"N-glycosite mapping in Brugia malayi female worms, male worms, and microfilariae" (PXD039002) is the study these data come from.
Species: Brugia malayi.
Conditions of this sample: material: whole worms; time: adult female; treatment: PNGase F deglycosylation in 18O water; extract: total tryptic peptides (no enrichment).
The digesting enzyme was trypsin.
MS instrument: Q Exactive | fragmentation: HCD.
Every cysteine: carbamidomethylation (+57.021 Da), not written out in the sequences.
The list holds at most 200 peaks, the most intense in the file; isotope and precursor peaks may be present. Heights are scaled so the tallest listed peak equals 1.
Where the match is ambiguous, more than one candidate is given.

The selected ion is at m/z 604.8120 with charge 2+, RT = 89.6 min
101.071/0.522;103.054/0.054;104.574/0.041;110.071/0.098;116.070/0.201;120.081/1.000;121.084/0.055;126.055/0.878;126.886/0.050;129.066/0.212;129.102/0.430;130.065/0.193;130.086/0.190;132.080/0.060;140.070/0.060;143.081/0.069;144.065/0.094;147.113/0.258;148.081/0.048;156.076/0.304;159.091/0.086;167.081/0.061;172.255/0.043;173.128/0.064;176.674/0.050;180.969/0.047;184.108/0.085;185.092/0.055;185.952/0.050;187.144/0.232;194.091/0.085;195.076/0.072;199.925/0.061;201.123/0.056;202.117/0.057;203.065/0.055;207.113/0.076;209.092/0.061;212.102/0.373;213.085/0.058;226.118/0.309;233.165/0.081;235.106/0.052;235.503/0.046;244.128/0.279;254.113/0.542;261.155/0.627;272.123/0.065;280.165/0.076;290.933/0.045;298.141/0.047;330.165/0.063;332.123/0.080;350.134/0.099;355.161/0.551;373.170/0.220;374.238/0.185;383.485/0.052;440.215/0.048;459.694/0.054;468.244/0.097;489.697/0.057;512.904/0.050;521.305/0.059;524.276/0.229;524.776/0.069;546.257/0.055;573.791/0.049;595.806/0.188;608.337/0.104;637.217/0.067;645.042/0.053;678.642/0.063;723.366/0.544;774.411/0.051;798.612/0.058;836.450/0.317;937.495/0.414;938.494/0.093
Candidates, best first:
- [+42.0106]-TQTLDSFINK (near certain)
Modified residues: acetylation on the N-terminus | Formula: C53H85N13O19 | Calculated mass: 1207.6085 Da | Matched intensity: 61% | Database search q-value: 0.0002 | Protein: U6 snRNA-associated Sm-like protein LSm8 (bma-lsm-8, A0A0H5S1I3) | Position in protein: 35-44
Assigned peaks: 147.113 y1, 261.155 y2, 374.238 y3, 521.305 y4, 608.337 y5, 723.366 y6, 836.450 y7, 937.495 y8, 144.065 b1, 272.123 b2, 373.170 b3, 129.102 y1-18, 130.086 y1-17, 524.276 y9-18^2+, 254.113 b2-18, 355.161 b3-18, 468.244 b4-18, 116.070 a1, 244.128 a2, 595.806 parent-18^2+, 203.065 internal DS, 207.113 internal SF-28, 235.106 internal SF, 330.165 internal TLD, 332.123 internal DSF-18, 350.134 internal DSF, 101.071 immonium Q, 120.081 immonium F, 121.084 immonium F isotope, 524.776 y9-18^2+ isotope, 938.494 y8 isotope